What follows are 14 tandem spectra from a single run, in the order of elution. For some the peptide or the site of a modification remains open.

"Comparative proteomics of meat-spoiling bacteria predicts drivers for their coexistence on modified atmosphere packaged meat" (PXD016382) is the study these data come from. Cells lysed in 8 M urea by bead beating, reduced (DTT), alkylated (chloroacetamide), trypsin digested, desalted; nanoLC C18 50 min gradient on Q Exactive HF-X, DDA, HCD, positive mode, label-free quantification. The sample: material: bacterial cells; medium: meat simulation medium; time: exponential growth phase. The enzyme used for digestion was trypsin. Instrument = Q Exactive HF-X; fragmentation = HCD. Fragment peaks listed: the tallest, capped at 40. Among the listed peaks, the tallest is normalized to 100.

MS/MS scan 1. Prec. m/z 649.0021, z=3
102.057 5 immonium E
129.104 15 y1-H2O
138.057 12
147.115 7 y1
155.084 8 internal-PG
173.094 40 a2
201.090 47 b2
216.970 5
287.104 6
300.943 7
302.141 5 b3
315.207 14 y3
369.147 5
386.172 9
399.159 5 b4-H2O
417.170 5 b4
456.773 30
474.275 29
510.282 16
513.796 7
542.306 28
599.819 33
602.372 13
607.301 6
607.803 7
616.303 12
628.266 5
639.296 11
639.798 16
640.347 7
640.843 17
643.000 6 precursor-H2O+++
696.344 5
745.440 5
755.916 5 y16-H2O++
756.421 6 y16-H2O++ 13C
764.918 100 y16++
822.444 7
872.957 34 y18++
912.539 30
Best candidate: AETDPGIRGDTSSGGTKPAK 90%

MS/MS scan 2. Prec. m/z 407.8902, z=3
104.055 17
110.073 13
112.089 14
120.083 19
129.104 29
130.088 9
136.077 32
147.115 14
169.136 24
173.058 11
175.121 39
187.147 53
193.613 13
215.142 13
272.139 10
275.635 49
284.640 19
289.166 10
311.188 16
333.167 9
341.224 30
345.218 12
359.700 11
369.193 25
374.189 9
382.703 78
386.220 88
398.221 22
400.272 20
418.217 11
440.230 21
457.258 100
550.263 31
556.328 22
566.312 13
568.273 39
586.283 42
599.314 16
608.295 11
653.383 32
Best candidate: unidentified

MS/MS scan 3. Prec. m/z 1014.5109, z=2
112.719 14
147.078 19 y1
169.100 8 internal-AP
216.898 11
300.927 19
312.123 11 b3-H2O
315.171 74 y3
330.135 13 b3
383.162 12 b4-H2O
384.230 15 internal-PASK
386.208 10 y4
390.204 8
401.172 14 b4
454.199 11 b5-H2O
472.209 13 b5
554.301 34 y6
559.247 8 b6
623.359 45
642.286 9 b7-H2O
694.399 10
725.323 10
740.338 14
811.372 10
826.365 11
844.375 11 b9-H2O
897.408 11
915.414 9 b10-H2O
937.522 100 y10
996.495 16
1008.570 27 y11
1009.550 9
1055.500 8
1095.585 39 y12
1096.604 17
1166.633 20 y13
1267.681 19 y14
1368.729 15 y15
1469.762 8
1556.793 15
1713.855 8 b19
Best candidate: EEAAASTTTASAPASKPAAPAQ 99%

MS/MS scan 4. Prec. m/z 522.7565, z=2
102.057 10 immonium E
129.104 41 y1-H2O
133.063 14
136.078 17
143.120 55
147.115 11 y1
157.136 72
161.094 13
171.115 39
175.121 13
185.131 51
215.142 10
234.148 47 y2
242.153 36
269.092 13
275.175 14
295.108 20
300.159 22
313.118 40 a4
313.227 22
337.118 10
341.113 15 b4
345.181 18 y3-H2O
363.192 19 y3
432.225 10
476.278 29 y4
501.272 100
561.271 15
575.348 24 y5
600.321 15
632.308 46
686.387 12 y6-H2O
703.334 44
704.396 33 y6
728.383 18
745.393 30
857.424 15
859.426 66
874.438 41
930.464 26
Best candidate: DN(-nh3)GAEVIESK 65%

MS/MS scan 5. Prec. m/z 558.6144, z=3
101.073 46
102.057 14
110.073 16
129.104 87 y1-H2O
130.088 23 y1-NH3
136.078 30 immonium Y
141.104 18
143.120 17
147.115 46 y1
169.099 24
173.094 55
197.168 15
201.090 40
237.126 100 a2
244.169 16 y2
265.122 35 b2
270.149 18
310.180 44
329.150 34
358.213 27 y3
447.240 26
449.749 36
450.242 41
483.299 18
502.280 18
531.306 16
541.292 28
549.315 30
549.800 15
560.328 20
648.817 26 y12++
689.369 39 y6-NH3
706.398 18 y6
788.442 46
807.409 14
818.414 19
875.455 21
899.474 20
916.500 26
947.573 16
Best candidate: TYIGTTDTN(deam)YKGNPK 70% / TYIGTTDTNYKGDPK 10%
Different peptides fit this precursor.

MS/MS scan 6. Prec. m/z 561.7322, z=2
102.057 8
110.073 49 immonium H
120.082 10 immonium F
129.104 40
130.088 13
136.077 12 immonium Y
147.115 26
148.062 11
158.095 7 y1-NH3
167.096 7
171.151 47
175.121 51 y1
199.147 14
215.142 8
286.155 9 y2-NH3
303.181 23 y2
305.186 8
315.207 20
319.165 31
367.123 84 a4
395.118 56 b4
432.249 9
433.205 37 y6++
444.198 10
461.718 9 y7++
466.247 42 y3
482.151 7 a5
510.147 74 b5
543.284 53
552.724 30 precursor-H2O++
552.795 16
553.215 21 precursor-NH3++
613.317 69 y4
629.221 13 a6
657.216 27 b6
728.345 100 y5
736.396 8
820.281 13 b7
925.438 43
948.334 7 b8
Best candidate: C(pyrocam)GGHDFYQR 75%

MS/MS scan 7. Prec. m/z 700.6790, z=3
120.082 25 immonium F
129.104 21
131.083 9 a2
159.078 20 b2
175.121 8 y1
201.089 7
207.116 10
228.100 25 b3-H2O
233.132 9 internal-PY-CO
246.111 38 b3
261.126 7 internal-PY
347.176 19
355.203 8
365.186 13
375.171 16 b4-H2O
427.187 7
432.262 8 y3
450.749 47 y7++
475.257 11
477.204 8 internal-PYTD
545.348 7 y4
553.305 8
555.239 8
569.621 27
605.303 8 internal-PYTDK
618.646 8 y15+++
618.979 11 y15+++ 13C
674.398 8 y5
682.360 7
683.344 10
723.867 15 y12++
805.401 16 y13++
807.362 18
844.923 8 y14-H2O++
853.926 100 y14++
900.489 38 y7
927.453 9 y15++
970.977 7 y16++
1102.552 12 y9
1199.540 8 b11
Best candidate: TGSFPYTDKSDPEEIKER at M+1 99%

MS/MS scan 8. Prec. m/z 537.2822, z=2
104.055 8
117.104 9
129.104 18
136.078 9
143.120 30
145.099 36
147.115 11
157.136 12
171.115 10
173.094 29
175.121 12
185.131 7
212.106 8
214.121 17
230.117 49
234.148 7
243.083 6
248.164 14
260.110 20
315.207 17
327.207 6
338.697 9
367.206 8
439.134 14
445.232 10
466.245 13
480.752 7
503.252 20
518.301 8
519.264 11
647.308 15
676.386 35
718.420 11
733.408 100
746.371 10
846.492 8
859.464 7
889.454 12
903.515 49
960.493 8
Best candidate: none found

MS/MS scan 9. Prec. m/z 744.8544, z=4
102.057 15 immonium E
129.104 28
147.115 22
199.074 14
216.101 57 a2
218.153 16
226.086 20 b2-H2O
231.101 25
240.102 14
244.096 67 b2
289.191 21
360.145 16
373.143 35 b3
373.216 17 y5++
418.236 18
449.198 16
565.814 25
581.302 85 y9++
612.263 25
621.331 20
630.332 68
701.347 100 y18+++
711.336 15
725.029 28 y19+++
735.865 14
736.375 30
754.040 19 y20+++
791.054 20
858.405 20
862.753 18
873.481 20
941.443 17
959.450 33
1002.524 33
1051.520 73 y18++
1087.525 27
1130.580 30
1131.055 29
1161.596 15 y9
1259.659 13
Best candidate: NEEQSQSAPASNQAEKDPFGDWDIRR at M+1 85%

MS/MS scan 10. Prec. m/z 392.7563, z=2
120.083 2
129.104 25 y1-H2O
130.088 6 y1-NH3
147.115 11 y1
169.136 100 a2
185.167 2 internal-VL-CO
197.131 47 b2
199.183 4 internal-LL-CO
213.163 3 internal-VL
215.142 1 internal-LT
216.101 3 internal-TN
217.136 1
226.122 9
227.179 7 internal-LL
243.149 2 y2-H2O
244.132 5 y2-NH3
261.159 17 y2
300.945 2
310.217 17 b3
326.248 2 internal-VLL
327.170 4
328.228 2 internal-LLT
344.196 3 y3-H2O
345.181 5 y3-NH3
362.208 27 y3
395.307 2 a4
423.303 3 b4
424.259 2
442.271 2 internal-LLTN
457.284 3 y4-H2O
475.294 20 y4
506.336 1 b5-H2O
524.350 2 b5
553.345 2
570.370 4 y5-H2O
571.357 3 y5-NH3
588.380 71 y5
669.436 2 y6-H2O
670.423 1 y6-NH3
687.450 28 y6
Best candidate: PVLLTNK 95%

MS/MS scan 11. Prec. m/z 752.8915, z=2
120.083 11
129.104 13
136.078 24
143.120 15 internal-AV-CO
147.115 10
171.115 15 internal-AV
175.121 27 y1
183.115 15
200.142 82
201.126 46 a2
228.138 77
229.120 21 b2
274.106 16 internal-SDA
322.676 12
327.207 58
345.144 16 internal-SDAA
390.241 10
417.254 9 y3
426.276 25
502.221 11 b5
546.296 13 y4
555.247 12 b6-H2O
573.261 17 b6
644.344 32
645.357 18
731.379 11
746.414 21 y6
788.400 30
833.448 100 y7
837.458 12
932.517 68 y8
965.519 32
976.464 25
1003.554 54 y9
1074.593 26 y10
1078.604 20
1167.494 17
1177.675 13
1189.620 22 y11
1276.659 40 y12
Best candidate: N(deam)LSDAAVSTVEIER 95%

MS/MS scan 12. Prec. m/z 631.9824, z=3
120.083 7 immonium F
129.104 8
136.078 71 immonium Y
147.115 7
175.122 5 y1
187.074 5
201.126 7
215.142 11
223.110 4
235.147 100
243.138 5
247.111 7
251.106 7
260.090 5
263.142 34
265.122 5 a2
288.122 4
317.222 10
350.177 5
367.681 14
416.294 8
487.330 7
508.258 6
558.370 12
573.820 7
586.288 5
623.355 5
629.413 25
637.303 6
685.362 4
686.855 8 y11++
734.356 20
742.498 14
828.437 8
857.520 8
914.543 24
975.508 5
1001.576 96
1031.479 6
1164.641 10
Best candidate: EYDIDFEDHTVLIQR at M+1 30%

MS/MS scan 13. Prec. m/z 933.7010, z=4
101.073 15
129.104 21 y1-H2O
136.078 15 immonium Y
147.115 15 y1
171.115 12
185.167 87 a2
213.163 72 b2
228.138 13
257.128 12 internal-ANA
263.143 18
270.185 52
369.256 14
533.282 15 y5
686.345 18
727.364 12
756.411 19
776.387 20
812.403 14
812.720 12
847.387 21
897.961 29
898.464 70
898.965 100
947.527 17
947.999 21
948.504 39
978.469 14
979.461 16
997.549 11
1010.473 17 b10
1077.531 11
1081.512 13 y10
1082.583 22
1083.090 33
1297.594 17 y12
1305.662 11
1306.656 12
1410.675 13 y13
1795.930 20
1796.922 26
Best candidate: VLMSAVANAEHNYDLDVENLVISEAYANEGPTMK with an aluminium ion in place of three protons (+23.958 Da) (unlocalised) 40%

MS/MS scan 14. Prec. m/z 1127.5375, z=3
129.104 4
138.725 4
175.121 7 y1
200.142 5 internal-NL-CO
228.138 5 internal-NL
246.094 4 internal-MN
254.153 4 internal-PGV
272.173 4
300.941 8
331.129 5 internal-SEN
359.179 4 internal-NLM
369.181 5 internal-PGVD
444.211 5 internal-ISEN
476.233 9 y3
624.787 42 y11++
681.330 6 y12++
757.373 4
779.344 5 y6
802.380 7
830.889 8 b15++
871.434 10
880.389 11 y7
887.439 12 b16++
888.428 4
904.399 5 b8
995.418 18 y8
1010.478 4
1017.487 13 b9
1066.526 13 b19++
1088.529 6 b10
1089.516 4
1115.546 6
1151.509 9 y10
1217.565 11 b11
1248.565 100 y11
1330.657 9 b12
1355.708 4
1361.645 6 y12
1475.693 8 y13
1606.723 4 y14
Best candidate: SKDVTDEEIAEISENLMNLPGVDTSTDWDR at M+1 99%